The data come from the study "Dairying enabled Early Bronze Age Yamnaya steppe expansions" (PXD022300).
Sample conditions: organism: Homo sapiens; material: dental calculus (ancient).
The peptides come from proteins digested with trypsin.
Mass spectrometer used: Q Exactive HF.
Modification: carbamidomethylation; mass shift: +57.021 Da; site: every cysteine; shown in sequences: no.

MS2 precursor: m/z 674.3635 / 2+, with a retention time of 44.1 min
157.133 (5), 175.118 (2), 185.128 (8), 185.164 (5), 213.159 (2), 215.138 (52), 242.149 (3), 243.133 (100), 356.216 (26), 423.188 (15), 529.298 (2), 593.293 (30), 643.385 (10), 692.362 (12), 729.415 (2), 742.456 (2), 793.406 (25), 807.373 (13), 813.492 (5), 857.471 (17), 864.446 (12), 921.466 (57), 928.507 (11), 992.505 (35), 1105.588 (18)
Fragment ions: {"y3": 423.188, "y5": 593.293, "y6": 692.362, "y7": 793.406, "y8": 864.446, "y9": 921.466, "y10": 992.505, "y11": 1105.588, "b2": 243.133, "b3": 356.216, "y5-CH4SO": 529.298, "y7-CH4SO": 729.415, "y9-CH4SO": 857.471, "y10-CH4SO": 928.507, "a2": 215.138, "internal-LA-CO": 157.133, "internal-LA": 185.128, "internal-LAG": 242.149}
Best candidate: LELAGATVGIM(ox)EK - secure, 99%
Modifications: oxidation on M11
Explained intensity: 91%
Cleavages seen: 8 of 12
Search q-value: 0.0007
Order taken from the database: L1-E2, G9-I10, M11-K13